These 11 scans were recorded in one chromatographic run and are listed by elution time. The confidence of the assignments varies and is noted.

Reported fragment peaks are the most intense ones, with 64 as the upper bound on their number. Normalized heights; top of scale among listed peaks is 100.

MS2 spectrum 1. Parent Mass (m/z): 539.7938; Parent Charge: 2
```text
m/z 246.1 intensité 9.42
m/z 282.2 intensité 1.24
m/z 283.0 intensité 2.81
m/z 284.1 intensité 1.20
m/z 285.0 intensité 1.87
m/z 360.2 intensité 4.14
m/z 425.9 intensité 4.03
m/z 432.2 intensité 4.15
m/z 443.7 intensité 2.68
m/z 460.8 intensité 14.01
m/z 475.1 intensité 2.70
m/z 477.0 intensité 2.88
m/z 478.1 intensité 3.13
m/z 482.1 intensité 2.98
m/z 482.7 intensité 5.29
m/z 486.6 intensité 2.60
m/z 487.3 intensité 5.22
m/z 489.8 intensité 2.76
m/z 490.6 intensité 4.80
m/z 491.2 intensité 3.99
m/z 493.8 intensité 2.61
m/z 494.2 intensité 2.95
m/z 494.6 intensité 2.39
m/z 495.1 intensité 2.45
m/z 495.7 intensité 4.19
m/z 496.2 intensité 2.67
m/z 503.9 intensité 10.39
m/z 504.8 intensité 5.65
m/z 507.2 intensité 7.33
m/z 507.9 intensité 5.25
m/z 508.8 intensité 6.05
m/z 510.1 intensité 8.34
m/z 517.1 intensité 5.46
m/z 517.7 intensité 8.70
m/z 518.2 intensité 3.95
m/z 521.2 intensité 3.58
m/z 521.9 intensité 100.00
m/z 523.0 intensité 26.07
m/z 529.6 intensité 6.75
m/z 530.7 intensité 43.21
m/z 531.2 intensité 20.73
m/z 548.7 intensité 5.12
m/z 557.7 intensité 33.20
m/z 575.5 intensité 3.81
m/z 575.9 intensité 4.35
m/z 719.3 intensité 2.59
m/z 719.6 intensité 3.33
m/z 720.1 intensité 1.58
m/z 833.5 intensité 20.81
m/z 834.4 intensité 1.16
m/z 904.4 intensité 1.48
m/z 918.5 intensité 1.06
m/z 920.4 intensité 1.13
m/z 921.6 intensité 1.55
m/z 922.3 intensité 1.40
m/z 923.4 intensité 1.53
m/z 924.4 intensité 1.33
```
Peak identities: {"y2": 246.1, "y4": 360.2, "parent-H2O(2+)": 530.7, "b4": 719.3, "b6": 833.5, "b6 13C": 834.4, "b7": 904.4}
Candidates, best first:
1. [TMTpro]-VADEGGAR [25%]

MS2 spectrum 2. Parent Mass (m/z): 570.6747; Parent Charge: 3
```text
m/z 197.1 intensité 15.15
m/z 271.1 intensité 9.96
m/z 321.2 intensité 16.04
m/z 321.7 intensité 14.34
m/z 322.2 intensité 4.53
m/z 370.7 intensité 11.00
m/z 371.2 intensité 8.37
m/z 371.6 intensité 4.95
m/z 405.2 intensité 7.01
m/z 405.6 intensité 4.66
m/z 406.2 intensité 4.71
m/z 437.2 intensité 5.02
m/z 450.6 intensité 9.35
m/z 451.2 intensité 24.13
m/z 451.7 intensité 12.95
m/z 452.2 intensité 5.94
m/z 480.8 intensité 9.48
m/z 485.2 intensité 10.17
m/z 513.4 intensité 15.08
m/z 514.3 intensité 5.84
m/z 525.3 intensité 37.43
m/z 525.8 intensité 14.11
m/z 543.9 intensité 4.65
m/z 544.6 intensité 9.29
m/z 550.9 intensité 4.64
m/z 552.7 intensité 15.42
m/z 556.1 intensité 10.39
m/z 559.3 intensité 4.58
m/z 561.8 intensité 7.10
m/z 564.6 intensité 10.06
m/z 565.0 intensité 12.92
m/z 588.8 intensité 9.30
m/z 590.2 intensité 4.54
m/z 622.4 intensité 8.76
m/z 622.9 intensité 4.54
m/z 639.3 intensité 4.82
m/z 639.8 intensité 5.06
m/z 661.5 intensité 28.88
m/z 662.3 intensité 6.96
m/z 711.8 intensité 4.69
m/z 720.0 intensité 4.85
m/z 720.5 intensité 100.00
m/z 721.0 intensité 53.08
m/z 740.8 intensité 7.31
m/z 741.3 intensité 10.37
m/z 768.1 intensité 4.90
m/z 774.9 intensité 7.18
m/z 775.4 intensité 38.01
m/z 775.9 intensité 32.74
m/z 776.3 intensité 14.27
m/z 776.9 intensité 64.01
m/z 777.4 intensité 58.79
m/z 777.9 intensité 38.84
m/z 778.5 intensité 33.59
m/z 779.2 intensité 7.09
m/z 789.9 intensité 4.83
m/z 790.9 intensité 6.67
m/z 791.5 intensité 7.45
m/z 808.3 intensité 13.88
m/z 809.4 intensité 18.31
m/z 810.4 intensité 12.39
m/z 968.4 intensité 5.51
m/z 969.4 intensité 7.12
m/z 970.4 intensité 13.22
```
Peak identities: none made
Candidates, best first: no confident match

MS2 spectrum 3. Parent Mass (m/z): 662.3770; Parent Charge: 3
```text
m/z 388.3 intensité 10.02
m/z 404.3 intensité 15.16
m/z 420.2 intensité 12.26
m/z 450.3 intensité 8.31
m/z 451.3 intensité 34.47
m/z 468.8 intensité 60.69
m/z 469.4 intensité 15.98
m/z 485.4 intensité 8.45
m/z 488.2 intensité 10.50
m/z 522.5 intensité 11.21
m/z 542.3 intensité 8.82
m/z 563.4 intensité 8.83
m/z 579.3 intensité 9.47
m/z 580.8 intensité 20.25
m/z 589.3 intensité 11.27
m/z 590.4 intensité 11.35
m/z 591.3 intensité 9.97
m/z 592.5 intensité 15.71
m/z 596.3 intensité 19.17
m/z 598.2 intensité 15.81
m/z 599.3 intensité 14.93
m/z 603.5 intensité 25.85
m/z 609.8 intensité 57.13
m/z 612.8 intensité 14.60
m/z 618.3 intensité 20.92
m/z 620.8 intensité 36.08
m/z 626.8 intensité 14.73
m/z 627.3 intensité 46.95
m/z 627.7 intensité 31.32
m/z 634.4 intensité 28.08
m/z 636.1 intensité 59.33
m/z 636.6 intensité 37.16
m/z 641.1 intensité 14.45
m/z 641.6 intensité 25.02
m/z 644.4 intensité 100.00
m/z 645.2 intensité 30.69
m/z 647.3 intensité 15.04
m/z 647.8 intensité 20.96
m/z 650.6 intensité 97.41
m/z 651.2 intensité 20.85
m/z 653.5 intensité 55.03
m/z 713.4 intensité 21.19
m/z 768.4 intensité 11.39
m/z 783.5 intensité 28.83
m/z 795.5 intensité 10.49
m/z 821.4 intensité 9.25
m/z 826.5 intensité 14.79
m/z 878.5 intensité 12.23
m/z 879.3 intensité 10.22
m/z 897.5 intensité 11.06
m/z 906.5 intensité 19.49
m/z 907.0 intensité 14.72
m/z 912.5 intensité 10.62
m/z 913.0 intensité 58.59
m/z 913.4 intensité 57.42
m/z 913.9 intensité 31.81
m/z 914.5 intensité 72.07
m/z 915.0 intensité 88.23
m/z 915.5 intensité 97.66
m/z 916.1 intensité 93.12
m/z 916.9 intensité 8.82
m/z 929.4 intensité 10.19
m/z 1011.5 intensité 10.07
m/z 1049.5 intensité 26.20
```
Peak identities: {"b1": 420.2, "y1": 451.3, "y5(2+)": 468.8, "y8(2+)": 618.3, "y12(2+)": 783.5, "b6": 821.4, "b8": 1049.5}
Candidates, best first:
1. [TMTpro]-DSATAALDESLRK[TMTpro] [75%]

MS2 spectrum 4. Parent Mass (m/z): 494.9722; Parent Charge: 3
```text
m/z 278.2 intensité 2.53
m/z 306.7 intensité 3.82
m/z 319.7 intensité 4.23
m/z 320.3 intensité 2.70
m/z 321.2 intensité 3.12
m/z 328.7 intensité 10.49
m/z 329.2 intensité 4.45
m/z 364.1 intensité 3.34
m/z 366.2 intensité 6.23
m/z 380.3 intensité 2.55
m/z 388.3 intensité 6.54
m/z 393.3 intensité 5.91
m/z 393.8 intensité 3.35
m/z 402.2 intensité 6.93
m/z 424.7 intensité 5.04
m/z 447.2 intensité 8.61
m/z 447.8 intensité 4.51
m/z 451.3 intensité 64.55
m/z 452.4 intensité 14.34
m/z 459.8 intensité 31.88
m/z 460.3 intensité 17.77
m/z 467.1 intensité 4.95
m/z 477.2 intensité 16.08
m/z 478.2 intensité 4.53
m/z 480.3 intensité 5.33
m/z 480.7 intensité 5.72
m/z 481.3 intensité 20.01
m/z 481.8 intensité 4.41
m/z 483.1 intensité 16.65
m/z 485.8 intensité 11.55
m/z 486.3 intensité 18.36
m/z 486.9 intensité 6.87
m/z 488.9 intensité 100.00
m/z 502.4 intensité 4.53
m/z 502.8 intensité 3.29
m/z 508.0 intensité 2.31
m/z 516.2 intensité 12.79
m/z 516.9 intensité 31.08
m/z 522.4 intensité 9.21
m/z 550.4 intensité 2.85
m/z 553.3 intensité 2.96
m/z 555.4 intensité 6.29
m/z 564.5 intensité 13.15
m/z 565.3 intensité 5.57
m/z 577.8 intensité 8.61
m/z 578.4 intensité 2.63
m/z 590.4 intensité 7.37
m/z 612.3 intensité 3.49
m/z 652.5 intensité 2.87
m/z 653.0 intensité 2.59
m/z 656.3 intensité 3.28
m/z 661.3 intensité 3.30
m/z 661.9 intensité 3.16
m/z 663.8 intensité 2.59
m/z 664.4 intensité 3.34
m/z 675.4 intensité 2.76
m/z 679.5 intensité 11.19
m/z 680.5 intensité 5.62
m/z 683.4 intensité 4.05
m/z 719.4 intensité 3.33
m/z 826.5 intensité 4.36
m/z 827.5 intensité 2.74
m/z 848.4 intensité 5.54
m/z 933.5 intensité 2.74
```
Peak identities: {"y1": 451.3, "y1 13C": 452.4, "b6(2+)": 460.3, "parent-H2O(3+)": 488.9, "b7(2+)": 516.9, "y2": 564.5, "y2 13C": 565.3, "y3": 679.5, "y3 13C": 680.5}
Candidates, best first:
1. [TMTpro]-ESLAVDLK[TMTpro] [55%]
2. [TMTpro]-IHTFDIK[TMTpro] via the M+1 peak [20%]

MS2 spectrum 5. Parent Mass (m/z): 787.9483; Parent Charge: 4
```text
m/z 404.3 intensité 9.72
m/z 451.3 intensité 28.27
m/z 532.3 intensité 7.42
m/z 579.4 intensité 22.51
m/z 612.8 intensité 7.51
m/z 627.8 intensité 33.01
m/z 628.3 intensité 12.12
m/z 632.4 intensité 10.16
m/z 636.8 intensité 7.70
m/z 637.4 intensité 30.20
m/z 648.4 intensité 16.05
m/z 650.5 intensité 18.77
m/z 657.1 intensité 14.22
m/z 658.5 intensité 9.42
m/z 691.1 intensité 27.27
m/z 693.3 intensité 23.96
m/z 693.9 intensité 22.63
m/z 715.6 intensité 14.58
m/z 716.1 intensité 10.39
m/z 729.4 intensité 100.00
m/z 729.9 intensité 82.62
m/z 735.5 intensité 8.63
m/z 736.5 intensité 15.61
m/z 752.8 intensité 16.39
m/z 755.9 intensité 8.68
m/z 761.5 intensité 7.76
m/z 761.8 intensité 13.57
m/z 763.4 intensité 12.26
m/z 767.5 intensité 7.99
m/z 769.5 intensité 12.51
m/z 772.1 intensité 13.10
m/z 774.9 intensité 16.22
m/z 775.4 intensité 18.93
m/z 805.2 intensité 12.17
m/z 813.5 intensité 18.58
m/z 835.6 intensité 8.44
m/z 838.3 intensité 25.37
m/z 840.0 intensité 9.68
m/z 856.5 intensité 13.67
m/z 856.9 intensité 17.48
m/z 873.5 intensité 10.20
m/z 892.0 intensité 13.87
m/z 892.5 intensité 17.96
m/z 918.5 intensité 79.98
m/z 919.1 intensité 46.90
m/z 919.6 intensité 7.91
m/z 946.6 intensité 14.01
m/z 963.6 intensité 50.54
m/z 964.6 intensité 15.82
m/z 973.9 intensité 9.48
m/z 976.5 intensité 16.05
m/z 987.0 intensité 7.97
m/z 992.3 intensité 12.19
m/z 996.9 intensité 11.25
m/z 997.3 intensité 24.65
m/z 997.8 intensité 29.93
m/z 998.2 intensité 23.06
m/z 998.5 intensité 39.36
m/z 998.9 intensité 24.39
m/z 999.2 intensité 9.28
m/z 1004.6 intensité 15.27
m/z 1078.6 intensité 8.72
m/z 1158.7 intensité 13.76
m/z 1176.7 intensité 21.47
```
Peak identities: none made
Candidates, best first: unknown

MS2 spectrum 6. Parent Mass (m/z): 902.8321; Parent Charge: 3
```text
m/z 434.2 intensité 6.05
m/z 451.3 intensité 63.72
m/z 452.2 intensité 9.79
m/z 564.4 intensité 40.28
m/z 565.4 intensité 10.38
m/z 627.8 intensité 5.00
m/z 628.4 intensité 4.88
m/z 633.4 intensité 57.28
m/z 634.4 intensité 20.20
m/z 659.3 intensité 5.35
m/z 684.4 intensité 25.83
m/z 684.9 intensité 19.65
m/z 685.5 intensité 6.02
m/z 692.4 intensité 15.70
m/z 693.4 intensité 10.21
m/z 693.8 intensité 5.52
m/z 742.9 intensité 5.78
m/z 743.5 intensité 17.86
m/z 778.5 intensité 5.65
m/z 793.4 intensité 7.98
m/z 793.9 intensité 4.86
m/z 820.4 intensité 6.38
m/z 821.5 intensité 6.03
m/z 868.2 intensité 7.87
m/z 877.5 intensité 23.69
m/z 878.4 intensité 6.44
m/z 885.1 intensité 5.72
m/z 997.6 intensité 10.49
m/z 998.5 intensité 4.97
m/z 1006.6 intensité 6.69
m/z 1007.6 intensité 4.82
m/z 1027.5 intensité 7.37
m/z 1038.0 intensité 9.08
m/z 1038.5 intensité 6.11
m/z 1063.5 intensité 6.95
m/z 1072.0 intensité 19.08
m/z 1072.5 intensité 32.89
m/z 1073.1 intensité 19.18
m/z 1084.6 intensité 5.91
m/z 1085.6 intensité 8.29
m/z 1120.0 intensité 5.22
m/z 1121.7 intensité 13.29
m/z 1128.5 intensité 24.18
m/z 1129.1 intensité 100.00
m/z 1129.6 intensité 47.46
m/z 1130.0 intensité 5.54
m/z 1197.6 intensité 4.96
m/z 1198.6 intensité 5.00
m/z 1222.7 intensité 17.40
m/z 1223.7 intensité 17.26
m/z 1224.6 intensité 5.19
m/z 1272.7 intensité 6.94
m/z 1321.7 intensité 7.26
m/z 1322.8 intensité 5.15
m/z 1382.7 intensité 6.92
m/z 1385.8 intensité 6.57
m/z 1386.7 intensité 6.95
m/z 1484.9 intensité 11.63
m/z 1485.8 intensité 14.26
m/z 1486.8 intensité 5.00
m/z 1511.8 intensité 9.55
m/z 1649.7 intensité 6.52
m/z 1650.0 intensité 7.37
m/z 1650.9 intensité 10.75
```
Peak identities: none made
Candidates, best first: none found

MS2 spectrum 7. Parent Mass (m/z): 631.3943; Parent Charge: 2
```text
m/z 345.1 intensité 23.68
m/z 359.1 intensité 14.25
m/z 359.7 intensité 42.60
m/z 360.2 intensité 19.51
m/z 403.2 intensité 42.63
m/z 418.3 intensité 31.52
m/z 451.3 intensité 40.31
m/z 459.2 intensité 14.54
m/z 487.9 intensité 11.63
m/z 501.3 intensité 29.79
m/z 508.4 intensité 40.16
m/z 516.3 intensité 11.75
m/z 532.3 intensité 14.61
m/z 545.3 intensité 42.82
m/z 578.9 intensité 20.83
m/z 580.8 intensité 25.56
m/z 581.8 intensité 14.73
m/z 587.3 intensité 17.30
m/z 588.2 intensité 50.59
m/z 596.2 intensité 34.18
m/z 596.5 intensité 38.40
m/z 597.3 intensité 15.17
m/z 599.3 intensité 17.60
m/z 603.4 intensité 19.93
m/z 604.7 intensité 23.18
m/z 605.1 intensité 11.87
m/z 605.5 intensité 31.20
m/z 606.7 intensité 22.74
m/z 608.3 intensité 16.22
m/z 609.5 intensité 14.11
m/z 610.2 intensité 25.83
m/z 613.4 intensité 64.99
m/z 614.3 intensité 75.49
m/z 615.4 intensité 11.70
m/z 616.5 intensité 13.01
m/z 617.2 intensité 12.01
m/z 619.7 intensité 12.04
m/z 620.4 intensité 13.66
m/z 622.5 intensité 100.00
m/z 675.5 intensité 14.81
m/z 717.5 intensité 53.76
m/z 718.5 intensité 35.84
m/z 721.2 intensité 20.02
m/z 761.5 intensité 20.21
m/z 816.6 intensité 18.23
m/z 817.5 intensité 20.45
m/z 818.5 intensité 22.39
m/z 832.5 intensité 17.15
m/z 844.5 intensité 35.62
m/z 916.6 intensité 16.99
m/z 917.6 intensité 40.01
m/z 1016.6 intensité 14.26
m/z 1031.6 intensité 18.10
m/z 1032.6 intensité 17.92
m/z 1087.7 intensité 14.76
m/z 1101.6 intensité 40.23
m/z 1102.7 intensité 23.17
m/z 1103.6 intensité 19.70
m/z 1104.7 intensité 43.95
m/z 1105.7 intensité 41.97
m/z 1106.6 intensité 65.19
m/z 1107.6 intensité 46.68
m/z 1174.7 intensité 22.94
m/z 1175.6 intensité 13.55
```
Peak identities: {"b1": 418.3, "y5 or b2-H2O": 501.3, "parent-H2O(2+)": 622.5, "b4": 761.5, "b5": 832.5, "y8": 844.5, "b7": 1016.6, "b8": 1087.7}
Candidates, best first:
1. [TMTpro]-LTIEAIAAR [60%]

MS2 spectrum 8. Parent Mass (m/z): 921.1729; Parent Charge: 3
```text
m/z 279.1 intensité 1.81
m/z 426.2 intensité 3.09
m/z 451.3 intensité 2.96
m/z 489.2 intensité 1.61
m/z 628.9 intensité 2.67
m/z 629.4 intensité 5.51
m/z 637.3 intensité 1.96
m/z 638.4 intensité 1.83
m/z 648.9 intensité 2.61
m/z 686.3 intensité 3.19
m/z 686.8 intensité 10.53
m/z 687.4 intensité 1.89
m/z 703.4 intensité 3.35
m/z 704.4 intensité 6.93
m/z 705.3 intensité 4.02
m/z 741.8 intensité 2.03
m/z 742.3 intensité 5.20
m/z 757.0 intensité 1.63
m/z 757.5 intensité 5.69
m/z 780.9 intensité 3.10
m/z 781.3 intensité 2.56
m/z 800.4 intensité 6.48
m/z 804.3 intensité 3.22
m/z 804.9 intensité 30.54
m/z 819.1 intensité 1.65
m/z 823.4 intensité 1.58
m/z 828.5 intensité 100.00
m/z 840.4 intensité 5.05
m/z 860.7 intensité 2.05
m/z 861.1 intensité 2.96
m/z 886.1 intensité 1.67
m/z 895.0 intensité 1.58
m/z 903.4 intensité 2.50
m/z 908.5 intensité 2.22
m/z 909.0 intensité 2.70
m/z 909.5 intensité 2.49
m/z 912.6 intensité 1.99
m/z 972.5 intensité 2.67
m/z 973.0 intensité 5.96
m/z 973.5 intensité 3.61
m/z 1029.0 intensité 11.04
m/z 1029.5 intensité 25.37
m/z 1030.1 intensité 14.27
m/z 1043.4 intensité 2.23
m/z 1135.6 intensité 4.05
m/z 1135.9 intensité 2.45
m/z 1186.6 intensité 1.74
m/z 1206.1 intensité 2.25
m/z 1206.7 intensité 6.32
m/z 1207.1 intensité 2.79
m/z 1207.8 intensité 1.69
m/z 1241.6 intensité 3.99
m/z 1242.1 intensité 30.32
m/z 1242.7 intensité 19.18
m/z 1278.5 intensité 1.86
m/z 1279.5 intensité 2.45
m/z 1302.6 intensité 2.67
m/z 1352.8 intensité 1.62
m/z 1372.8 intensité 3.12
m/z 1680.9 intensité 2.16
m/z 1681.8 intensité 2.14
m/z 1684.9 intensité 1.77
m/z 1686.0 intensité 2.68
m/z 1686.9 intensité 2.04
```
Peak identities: none made
Candidates, best first: no confident match

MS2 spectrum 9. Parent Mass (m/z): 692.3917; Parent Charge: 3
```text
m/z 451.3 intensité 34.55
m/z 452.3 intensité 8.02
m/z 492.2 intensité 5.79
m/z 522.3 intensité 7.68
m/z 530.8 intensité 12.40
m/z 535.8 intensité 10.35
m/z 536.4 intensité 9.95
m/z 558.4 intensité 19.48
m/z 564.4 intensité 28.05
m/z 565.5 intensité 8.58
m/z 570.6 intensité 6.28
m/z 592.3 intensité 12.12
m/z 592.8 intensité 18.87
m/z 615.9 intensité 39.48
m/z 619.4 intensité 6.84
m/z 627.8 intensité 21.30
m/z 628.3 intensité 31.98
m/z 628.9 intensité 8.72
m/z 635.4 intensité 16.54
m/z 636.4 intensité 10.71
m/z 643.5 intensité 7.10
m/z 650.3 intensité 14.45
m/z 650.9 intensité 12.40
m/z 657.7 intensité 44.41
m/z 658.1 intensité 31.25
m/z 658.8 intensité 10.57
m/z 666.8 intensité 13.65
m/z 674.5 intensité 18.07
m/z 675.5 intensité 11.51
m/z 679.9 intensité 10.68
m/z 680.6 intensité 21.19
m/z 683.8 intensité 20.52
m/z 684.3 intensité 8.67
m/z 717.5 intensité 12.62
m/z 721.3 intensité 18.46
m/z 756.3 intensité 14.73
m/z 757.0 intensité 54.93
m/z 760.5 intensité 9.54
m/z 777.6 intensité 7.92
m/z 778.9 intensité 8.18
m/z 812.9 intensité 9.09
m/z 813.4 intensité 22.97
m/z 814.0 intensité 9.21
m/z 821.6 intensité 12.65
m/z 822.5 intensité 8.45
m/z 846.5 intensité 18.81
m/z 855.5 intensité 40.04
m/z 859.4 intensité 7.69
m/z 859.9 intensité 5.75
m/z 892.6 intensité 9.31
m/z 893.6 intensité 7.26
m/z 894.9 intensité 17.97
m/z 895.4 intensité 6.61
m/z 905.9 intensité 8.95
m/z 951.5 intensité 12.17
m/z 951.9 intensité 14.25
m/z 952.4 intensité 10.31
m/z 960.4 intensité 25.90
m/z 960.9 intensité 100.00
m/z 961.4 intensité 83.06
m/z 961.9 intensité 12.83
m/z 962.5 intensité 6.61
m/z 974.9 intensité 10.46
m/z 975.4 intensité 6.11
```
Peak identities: {"y1": 451.3, "y1 13C": 452.3, "b7(2+)": 535.8, "y2": 564.4, "y2 13C": 565.5, "b8(2+)": 592.3, "b9(2+)": 628.3, "y3": 635.4, "b11(2+)": 756.3, "b12(2+)": 812.9, "y4": 821.6, "y4 13C": 822.5, "y5": 892.6}
Candidates, best first:
1. [TMTpro]-VMPHDDAIAWALK[TMTpro] [75%]

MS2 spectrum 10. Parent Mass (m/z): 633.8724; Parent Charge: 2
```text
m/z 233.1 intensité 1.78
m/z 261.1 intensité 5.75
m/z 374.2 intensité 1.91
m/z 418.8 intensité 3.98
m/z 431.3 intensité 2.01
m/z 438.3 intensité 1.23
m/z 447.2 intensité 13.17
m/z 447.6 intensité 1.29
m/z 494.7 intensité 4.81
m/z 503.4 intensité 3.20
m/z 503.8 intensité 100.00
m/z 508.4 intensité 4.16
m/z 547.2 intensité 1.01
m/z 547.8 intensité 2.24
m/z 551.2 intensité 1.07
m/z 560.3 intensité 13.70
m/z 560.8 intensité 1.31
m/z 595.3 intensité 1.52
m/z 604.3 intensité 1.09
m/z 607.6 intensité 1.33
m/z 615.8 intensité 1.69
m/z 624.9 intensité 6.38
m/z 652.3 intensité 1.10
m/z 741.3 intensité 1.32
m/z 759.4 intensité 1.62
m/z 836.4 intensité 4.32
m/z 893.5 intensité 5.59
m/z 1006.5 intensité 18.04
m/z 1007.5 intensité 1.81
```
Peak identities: none made
Candidates, best first: none found

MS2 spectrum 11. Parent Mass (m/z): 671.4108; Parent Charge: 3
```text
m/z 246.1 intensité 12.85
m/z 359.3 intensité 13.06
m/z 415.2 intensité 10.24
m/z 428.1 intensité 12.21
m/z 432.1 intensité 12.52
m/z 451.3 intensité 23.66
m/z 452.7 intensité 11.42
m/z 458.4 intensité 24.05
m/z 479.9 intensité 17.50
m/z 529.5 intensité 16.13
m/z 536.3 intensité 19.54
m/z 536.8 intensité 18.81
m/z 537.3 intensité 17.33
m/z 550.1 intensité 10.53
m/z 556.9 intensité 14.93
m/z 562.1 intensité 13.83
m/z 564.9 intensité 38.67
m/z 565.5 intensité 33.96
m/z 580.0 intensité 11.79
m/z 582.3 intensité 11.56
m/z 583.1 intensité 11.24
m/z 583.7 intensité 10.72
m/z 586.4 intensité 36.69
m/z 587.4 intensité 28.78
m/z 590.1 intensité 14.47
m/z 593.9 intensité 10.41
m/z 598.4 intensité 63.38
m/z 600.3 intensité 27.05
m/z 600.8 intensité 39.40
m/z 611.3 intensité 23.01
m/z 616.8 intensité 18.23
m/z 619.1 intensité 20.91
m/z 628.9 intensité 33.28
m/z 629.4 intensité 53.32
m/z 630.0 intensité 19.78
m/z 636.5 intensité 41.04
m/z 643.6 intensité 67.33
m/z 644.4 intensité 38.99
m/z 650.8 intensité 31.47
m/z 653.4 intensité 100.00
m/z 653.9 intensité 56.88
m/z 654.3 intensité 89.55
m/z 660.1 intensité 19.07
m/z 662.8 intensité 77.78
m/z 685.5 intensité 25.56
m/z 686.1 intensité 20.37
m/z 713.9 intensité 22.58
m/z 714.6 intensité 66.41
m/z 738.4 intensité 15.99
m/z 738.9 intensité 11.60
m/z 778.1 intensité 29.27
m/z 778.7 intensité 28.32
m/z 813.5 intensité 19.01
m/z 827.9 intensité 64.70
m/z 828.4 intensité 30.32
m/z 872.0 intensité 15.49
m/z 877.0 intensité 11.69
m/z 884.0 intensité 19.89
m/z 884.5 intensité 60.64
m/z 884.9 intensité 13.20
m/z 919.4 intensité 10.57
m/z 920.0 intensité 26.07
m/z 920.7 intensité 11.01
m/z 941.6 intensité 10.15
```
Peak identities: none made
Candidates, best first: no peptide assigned

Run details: The sample material stems from Streptomyces formicae. The study examines how the formicamycin biosynthetic gene cluster in Streptomyces formicae is regulated by its pathway-specific regulators, including the redox-sensitive MarR-family repressor ForJ. Whole-cell proteomics compared wild type with a forJ deletion mutant grown on solid medium, using TMT16plex multiplexing with high-pH reversed-phase fractionation. Experimental condition: material: whole-cell biomass; medium: SFM agar; time: 5 days growth. The proteins had been digested by trypsin. Instrument: Orbitrap Eclipse (fragmentation by CID). Fragment masses are of low resolution, good to about 0.5 m/z.